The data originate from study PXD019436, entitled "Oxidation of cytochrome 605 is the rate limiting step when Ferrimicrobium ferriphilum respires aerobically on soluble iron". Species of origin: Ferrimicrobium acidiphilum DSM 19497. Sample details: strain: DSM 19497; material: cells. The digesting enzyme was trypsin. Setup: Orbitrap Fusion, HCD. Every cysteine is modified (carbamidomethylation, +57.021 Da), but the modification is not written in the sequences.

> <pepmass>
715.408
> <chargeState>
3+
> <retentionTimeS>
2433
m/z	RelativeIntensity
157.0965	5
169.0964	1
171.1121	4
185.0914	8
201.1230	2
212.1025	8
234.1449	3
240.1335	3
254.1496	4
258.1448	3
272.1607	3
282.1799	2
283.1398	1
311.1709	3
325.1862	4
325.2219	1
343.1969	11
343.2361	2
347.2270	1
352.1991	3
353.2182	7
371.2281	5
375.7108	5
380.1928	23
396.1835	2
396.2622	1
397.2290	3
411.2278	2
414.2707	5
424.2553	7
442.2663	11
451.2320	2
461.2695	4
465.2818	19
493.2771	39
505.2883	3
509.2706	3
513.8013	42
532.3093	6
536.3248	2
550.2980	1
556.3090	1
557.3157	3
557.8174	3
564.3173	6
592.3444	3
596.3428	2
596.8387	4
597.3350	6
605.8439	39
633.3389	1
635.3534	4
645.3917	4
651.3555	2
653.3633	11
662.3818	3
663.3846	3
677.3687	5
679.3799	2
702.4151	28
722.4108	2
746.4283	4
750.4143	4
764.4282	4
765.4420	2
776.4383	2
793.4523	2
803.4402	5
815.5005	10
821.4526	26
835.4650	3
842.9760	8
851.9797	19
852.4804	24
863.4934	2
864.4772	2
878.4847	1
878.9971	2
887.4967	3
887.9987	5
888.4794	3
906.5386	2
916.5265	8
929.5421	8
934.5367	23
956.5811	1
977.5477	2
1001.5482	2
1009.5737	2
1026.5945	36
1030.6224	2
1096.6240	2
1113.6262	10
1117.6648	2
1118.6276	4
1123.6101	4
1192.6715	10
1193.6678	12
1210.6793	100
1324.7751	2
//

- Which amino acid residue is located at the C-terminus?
  The residue is lysine (K).

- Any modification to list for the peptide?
  No, nothing to report.

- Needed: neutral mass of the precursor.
  Subtract 1.00728 from the m/z and multiply the result by 3: 2143.202 Da.

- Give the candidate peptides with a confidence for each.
  VASLAPGGPAIPSPNLGLANLSK
Reliability: almost certain, 99%

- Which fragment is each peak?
  1210.68 -> y12 | 513.80 -> y10^2 | 493.28 -> PGGPAI internal | 605.84 -> y12^2 | 1026.59 -> y10 | 702.42 -> y7 | 821.45 -> b10 | 852.48 -> y18^2 M+1 | 380.19 -> PGGPA internal | 934.54 -> b11 | 851.98 -> y18^2 | 1193.67 -> y12-H2O M+1 | 442.27 -> b5 | 343.20 -> y7-NH3^2 | 653.36 -> b8 | 1113.63 -> y11 | 815.50 -> y8 | 1192.67 -> y12-H2O | 842.98 -> y18-H2O^2 | 916.53 -> b11-H2O | 929.54 -> y9 | 185.09 -> PS internal | 212.10 -> PN internal | 424.26 -> b5-H2O | 353.22 -> b4-H2O | 532.31 -> y5 | 597.34 -> y12-NH3^2 | 414.27 -> a5 | 157.10 -> PS-CO internal | 371.23 -> b4 | 888.00 -> y19^2 M+1 | 596.84 -> y12-H2O^2 | 171.11 -> b2 | 1118.63 -> b13 | 645.39 -> y6 | 635.35 -> b8-H2O | 325.19 -> PNL internal | 750.41 -> b9 | 746.43 -> y15^2 | 254.15 -> ASL-H2O internal | 461.27 -> y4 | 887.50 -> y19^2 | 272.16 -> ASL internal | 557.82 -> y11^2 M+1 | 258.14 -> b3 | 240.13 -> b3-H2O | 557.32 -> y11^2 | 662.38 -> y13^2 | 234.14 -> y2 | 509.27 -> PSPNL internal | 505.29 -> y10-NH3^2 | 906.54 -> a11 | 793.45 -> a10 | 1009.57 -> y10-NH3 | 282.18 -> LAP internal | 343.24 -> a4 | 201.12 -> SL internal | 596.34 -> b7 | 283.14 -> APGG internal | 878.48 -> y19-H2O^2 | 347.23 -> y3 | 169.10 -> AP internal

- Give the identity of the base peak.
  Peak m/z 1210.6793 -> y12: the last 12 residues (PSPNLGLANLSK), charge 1+.

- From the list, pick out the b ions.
  b2, b3, b4, b5, b7, b8, b9, b10, b11 and b13.

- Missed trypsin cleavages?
  It has none.

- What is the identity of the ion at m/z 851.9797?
  The ion at m/z 851.9797 is y18^2, corresponding to the last 18 residues (PGGPAIPSPNLGLANLSK), charge 2+.